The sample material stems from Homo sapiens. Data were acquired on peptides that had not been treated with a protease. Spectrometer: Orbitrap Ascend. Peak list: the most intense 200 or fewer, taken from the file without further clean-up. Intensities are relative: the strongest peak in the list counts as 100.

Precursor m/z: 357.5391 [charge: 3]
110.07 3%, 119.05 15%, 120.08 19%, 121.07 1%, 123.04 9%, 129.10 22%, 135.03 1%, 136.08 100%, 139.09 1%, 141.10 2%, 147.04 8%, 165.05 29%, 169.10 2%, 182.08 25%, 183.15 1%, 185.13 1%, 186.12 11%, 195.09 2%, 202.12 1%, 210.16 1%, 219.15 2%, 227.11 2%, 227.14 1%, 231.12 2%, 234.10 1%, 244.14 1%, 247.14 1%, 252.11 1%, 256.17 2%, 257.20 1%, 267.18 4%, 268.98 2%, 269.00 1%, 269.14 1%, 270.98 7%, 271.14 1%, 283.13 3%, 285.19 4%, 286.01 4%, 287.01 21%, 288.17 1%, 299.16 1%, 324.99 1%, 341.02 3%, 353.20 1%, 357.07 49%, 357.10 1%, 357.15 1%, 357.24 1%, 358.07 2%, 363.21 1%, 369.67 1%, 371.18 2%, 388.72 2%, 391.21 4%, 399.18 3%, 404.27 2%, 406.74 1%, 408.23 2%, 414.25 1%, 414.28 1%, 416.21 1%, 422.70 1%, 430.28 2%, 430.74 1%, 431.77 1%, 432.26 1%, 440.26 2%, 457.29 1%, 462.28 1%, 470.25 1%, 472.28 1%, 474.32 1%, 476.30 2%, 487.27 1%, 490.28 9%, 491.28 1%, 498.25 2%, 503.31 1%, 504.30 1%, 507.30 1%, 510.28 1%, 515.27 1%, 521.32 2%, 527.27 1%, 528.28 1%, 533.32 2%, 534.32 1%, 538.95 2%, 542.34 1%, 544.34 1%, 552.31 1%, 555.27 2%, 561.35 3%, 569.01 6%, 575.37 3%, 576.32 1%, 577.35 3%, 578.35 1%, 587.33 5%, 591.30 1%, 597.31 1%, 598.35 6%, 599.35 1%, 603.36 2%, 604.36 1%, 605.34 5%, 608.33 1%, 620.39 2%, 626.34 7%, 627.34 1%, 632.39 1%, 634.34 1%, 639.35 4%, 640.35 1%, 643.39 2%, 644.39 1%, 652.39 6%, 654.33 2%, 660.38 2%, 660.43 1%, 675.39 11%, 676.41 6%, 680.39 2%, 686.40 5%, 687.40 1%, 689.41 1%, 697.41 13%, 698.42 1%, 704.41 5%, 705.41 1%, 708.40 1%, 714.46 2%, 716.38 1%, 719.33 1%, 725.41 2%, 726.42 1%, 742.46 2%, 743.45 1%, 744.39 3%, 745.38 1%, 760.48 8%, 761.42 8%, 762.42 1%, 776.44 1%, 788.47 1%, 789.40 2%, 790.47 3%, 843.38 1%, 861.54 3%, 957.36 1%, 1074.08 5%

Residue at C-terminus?
Y = tyrosine.

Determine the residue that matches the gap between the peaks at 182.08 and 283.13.
Peak-to-peak difference 101.05; matches threonine (T), residue mass 101.05.

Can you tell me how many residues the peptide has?
It contains 9 residues.

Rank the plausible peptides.
GKVFSRITY
Probability correct: 99%
Alternative assignments: n/a

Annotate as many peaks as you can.
136.08 = imm. Y, 182.08 = y1, 120.08 = imm. F, 186.12 = b2, 675.39 = b6, 490.28 = internal VFSR, 760.48 = a7, 285.19 = b3, 267.18 = b3-H2O, 391.21 = internal FSR, 639.35 = y5, 283.13 = y2, 169.10 = b2-NH3, 404.27 = a4, 552.31 = y4, 504.30 = internal FSRI, 257.20 = a3, 788.47 = b7, 432.26 = b4, 414.25 = b4-H2O, 640.35 = y5 isotope, 491.28 = internal VFSR isotope

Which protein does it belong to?
Zinc finger protein 766 (ZNF766, Q5HY98), residues 277 to 285.

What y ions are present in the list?
y1, y2, y4 and y5.